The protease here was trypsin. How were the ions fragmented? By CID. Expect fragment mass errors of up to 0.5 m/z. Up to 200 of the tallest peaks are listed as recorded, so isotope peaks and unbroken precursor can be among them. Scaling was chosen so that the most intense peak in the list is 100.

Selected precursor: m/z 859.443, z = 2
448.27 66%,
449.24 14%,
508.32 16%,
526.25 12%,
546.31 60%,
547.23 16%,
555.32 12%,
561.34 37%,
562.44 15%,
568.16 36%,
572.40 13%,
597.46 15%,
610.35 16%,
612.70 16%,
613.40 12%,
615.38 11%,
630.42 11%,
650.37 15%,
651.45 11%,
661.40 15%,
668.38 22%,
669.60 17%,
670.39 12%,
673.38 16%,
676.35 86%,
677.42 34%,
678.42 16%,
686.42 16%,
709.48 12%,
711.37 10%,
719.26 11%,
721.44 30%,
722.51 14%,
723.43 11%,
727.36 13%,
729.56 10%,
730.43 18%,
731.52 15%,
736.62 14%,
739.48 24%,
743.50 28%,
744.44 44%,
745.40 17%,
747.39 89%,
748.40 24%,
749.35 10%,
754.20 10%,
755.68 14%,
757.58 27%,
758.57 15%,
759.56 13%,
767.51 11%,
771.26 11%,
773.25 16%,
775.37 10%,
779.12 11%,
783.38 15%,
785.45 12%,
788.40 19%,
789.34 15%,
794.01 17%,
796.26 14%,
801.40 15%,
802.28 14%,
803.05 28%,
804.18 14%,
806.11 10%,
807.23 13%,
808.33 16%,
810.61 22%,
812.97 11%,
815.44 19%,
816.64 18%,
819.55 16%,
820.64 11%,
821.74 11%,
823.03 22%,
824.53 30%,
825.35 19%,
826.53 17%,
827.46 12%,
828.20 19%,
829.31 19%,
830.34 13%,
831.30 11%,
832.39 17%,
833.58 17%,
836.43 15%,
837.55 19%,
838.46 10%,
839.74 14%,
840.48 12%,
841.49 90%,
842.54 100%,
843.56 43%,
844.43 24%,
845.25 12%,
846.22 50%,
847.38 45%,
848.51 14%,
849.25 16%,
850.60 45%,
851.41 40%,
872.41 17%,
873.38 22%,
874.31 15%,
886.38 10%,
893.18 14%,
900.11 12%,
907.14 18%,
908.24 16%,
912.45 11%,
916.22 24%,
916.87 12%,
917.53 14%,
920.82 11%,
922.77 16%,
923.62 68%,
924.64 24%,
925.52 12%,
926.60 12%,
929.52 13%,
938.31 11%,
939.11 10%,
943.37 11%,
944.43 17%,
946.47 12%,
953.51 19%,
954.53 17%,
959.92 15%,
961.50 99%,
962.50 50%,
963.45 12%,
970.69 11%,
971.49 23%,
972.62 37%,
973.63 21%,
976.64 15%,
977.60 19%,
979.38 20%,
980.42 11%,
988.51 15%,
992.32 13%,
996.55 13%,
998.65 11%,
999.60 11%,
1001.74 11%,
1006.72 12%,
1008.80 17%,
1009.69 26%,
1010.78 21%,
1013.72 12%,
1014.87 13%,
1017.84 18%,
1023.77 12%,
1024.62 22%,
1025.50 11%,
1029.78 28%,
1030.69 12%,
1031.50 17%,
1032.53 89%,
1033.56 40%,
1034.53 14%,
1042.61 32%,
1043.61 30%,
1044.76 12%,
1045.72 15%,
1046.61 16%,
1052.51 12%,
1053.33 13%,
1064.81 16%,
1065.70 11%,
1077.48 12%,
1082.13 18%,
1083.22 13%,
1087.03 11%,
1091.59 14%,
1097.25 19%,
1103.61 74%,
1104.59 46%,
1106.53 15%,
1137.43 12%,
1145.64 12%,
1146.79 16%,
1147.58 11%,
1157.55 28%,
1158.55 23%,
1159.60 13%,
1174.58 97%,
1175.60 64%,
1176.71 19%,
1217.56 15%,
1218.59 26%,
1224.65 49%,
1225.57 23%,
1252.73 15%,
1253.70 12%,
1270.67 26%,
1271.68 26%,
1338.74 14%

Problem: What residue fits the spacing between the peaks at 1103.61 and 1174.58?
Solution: Measured gap 70.97 versus residue mass 71.04: a match to alanine (A).

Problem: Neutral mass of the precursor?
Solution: Result 1716.871 Da; calc: (m/z − 1.00728) × 2.

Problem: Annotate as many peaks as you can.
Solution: 448.27 (y3 +C[+57.0215]LR); 561.34 (y4 +I); 676.35 (y5 +D); 747.39 (y6 +A); 961.50 (y8 +DV); 1032.53 (y9 +A); 1103.61 (y10 +A); 1174.58 (y11 +A); 615.38 (b6); 686.42 (b7 +A); 872.41 (b9 +AD); 971.49 (b10 +V); 1042.61 (b11 +A); 1157.55 (b12 +D); 1270.67 (b13 +I); 668.38 (b7-H2O); 953.51 (b10-H2O); 850.60 (precursor-H2O 2+); 449.24 (y3 isotope); 562.44 (y4 isotope); 677.42 (y5 isotope); 748.40 (y6 isotope); 962.50 (y8 isotope); 1033.56 (y9 isotope); 1104.59 (y10 isotope); 1158.55 (b12 isotope); 1175.60 (y11 isotope); 1271.68 (b13 isotope)

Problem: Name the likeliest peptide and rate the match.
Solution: ITESIAAADVADIC[+57.0215]LR (very strong, 99%)

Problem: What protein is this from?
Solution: NAD(P)-binding domain-containing protein (CHLRE_13g578650v5, A0A2K3D072), residues 543 to 558.

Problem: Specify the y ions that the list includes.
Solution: y3, y4, y5, y6, y8, y9, y10 and y11.

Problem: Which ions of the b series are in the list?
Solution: b6, b7, b9, b10, b11, b12 and b13.

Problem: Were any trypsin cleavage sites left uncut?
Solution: It has none.